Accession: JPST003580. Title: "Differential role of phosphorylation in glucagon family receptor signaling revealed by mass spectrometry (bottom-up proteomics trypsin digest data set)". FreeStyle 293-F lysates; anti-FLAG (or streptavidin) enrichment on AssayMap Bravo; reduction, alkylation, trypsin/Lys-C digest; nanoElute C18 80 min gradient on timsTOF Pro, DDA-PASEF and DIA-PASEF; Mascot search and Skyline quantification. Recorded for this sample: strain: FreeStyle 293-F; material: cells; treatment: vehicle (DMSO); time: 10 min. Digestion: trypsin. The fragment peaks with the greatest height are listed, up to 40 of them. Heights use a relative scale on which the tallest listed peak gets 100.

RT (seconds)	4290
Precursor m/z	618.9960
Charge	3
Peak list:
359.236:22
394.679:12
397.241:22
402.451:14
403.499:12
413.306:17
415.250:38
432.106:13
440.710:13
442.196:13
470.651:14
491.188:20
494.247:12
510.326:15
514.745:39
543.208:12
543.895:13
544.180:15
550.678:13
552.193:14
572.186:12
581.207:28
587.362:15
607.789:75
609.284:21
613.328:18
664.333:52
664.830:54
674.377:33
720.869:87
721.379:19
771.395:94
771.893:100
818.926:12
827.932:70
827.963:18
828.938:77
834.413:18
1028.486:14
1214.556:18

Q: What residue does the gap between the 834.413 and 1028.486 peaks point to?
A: The gap equals 194.073 and corresponds to histidine (H) with carbamidomethylation, which has a residue mass of 194.080.

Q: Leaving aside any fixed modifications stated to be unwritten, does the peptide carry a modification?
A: Yes: carbamidomethylation on H8 and carbamidomethylation on C9.

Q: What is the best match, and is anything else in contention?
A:
* SLLTLLWH[Carbamidomethyl]C[Carbamidomethyl]SLDALR (prob. 90%)

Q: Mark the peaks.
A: y3 +ALR = 359.236, y5 +LD = 587.362, y6 +S = 674.377, y7 +C[Carbamidomethyl] = 834.413, y8 +H[Carbamidomethyl] = 1028.486, y8 2+ = 514.745, y9 +W = 1214.556, y9 2+ = 607.789, y10 2+ +L = 664.333, y11 2+ +L = 720.869, y12 2+ +T = 771.395, y13 2+ +L = 827.932, b4 = 415.250, y13-H2O 2+ = 818.926, b4-H2O = 397.241, b5-H2O = 510.326, parent-NH3 3+ = 613.328, internal LWH[Carbamidomethyl] = 494.247, y10 2+ iso1 = 664.830, y12 2+ iso1 = 771.893

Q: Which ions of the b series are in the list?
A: b4.

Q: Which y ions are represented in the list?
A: y3, y5, y6, y7, y8, y9, y10, y11, y12 and y13.